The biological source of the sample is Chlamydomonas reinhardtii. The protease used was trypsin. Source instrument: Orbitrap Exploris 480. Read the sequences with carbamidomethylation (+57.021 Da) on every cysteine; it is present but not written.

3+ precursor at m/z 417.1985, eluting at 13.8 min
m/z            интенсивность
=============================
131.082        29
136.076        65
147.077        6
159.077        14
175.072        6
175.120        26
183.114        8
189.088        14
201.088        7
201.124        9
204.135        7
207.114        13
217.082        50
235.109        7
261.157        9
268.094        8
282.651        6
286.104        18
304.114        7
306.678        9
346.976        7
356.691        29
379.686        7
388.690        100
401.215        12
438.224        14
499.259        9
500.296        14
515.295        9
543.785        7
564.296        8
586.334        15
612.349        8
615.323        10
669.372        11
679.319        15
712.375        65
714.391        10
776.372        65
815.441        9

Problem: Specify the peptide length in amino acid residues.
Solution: Its length is 11 residues.

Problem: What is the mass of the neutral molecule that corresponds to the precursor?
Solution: With 1.00728 as the proton mass, (m/z − 1.00728) × 3 = 1248.574 Da.

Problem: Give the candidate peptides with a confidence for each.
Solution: ASSEVPDM(+15.99)NKR - 99%

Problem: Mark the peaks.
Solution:
ion	m/z
a2	131.082
b2	159.077
y1	175.120
y4^2	282.651
internal-SSE-18	286.104
internal-SSE	304.114
y6-64^2	356.691
y6-18^2	379.686
y6^2	388.690
y7^2	438.224
y4-64	500.296
y4	564.296
y5-64	615.323
y5	679.319
y6-64	712.375
y6	776.372